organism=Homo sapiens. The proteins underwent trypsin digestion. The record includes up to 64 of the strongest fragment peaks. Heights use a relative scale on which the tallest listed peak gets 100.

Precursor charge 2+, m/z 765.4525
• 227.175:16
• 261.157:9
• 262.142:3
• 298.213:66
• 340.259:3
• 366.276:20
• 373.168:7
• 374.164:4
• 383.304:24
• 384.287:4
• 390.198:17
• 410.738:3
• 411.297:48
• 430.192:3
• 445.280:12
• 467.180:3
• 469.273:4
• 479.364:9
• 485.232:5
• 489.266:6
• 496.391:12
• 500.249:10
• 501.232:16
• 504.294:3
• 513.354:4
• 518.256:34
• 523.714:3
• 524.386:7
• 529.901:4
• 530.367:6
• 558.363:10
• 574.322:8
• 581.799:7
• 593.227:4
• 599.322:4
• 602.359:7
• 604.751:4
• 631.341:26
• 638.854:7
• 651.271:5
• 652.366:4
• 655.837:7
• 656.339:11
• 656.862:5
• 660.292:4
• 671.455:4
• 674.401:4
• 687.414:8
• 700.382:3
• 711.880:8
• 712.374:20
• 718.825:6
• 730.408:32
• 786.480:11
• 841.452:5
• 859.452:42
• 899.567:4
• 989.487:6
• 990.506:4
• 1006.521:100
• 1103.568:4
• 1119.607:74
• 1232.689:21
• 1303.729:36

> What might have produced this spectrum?
LLALLFEVLQQDK
Conf.: very strong, 99%

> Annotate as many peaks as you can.
262.142 [y(2)]; 390.198 [y(3)]; 518.256 [y(4)]; 631.341 [y(5)]; 730.408 [y(6)]; 859.452 [y(7)]; 1006.521 [y(8)]; 1119.607 [y(9)]; 1232.689 [y(10)]; 1303.729 [y(11)]; 652.366 [y(11)++]; 227.175 [b(2)]; 298.213 [b(3)]; 411.297 [b(4)]; 524.386 [b(5)]; 671.455 [b(6)]; 899.567 [b(8)]; 373.168 [y(3)-NH3]; 500.249 [y(4)-H2O]; 501.232 [y(4)-NH3]; 989.487 [y(8)-NH3]; 383.304 [a(4)]; 445.280 [ALLF internal]